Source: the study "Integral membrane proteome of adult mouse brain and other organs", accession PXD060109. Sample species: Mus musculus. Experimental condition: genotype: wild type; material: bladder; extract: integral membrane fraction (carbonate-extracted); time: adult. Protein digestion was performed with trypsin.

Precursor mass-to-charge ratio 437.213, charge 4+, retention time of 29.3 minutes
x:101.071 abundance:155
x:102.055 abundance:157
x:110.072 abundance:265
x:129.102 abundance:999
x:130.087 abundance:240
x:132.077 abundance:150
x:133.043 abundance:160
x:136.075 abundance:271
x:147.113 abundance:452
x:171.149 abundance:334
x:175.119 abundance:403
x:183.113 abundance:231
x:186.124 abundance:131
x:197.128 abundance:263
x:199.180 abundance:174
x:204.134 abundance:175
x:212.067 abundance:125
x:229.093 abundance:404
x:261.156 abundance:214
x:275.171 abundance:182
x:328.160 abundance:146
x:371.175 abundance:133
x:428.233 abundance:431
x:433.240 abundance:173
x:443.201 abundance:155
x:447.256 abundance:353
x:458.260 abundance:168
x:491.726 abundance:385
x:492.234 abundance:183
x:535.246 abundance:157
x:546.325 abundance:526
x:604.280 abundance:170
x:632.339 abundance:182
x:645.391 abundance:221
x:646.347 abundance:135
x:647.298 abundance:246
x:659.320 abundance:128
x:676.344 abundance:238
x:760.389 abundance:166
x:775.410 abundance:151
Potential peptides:
  TKEVVC[+57.0215]THC[+57.0215]PTGTAGK (90%)
Molecular formula: C71H120N22O25S2
Intensity explained: 31%
Bond coverage: 5 of 15
Protein: Laminin subunit gamma-1 (Lamc1, P02468)
Position in protein: 785-800
Taxon: Mus musculus
Order not shown by the fragments: T1-V4, V5-T11, G12-T13
Annotation: 102.055 -> imm. E, 110.072 -> imm. H, 129.102 -> y1-H2O, 130.087 -> y1-NH3, 133.043 -> imm. C(cam), 147.113 -> y1, 186.124 -> y2-H2O, 204.134 -> y2, 275.171 -> y3, 433.240 -> y5, 458.260 -> b4